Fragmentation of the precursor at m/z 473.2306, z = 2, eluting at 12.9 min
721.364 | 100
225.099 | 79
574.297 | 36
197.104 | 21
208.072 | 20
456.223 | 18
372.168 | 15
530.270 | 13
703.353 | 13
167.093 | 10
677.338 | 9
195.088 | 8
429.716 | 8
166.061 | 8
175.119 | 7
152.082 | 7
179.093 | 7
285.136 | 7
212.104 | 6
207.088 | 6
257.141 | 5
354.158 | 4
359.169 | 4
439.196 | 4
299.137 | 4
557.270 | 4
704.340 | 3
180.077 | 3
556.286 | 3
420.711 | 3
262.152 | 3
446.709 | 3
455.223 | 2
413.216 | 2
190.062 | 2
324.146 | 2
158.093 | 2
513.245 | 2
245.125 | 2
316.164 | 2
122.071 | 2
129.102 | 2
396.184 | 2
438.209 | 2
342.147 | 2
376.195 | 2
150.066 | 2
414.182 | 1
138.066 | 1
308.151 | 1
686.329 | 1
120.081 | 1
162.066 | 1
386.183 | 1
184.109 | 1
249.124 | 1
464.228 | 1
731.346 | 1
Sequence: SHFTPNSR, probability 99%
Mods: none | Chemical formula: C40H60N14O13 | Precursor mass error: +0.2 ppm | Bonds covered: 6 of 7 | Neutral mass: 944.447 Da
What each peak is:
175.12 → y1 +R
262.15 → y2 +S
376.20 → y3 +N
574.30 → y5 +TP
721.36 → y6 +F
429.72 → y7²⁺ +H
225.10 → b2 +SH
372.17 → b3 +F
158.09 → y1-NH3
245.13 → y2-NH3
359.17 → y3-NH3
456.22 → y4-NH3
556.29 → y5-H2O
557.27 → y5-NH3
703.35 → y6-H2O
704.34 → y6-NH3
420.71 → y7-H2O²⁺
207.09 → b2-H2O
354.16 → b3-H2O
197.10 → a2
464.23 → precursor-H2O²⁺
184.11 → internal PN-CO
212.10 → internal PN
249.12 → internal FT
257.14 → internal HF-CO
285.14 → internal HF
299.14 → internal PNS
386.18 → internal HFT
120.08 → Imm-F

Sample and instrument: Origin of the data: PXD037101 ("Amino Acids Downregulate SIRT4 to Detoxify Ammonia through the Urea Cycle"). Sample from Mus musculus. The sample: material: liver; extract: carbamyl-lysine peptide immunoenrichment. Protease for the digest: trypsin. Fragmentation was carried out by HCD, with Orbitrap Fusion Lumos as the instrument.